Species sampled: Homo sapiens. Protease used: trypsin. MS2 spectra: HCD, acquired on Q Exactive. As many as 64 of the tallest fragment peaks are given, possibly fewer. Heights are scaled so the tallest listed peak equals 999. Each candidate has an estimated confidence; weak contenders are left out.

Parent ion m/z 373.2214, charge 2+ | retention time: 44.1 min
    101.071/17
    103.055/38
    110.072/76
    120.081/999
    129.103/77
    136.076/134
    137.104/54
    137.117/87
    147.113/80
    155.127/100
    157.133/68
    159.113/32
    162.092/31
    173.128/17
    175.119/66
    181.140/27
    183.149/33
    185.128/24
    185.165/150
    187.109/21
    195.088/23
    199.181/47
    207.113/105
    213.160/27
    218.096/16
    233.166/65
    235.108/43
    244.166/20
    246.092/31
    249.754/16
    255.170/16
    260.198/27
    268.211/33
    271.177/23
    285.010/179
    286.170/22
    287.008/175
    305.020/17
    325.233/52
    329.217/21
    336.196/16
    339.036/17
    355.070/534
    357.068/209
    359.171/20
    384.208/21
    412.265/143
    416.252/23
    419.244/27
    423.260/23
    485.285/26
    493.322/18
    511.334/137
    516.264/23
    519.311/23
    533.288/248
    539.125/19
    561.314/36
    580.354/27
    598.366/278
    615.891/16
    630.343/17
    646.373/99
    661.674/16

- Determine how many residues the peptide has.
  7 residues long.

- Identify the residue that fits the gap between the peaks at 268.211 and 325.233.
  gap=57.022; residue=glycine (G); residue mass=57.021

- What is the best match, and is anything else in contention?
  FSVSGLK[Label:13C(6)15N(2)]
Reliability: almost certain, 99%

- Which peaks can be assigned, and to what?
  y1 +K[Label:13C(6)15N(2)] (155.127); y2 +L (268.211); y3 +G (325.233); y4 +S (412.265); y5 +V (511.334); y6 +S (598.366); b2 +FS (235.108); y1-H2O (137.117); y5-H2O (493.322); y6-H2O (580.354); a2 (207.113); imm(F) (120.081)